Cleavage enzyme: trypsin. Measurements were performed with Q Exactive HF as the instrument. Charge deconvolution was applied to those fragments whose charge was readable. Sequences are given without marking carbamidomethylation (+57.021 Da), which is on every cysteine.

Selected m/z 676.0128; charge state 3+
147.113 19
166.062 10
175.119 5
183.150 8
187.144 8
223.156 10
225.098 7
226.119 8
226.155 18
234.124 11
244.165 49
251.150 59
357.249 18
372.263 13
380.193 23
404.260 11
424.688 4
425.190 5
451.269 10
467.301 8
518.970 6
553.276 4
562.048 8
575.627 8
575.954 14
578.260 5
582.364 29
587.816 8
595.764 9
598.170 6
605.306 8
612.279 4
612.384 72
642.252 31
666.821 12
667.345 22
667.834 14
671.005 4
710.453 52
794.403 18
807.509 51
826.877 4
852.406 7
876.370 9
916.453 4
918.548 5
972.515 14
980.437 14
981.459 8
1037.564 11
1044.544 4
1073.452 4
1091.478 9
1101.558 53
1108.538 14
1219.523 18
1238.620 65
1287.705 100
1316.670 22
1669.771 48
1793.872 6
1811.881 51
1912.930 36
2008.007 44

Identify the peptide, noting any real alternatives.
LTSHNCYSQQPKPQPIK
Match probability: 90%
Also possible: LTSHNCYSQQPKPQIPK - 10%

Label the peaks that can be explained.
- y1, 147.113
- y3, 357.249
- y5, 582.364
- y6, 710.453
- y7, 807.509
- y7 2+, 404.260
- y13 2+, 794.403
- y14 3+, 575.627
- y15, 1811.881
- y16, 1912.930
- b5, 553.276
- b7, 876.370
- b9, 1091.478
- b10, 1219.523
- b14, 1669.771
- y4-H2O, 467.301
- y8-NH3, 918.548
- y15-H2O, 1793.872
- b9-H2O, 1073.452
- b14-NH3 2+, 826.877
- a2, 187.144
- QPKP internal, 451.269